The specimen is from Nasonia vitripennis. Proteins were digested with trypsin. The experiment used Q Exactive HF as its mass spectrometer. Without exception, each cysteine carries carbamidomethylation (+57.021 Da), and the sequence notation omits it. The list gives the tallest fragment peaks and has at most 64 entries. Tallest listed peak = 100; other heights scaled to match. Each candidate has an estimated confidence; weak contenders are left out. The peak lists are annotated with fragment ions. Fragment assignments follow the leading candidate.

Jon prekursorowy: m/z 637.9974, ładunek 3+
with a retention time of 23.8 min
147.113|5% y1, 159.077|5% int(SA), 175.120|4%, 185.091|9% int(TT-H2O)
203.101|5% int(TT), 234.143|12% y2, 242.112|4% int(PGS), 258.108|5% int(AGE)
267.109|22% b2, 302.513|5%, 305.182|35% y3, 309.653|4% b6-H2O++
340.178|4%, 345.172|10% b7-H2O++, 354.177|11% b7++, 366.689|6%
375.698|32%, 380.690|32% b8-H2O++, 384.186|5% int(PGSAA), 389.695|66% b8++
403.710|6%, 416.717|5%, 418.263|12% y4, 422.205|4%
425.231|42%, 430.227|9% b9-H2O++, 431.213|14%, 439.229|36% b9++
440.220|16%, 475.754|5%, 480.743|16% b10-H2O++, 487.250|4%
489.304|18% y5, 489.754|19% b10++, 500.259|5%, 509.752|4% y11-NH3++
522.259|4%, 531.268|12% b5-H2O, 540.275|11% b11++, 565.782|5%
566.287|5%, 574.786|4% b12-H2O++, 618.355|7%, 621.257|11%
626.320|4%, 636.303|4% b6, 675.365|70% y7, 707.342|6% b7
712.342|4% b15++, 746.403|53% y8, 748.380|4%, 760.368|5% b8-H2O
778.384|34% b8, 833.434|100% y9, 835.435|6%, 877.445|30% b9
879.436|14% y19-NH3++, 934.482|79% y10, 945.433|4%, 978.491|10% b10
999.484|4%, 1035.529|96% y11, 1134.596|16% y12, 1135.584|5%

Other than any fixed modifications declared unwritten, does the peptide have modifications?
No, none to report.

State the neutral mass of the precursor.
By the relation M = (m/z − 1.00728) × 3, M is 1910.970 Da.

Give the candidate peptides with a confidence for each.
* HEKPGSAAVTTSAGEAIASK, 99%

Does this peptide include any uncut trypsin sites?
It has none.

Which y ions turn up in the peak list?
y1, y2, y3, y4, y5, y7, y8, y9, y10, y11 and y12.

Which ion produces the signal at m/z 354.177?
At m/z 354.177: b7++, corresponding to the first 7 residues (HEKPGSA), charge 2+.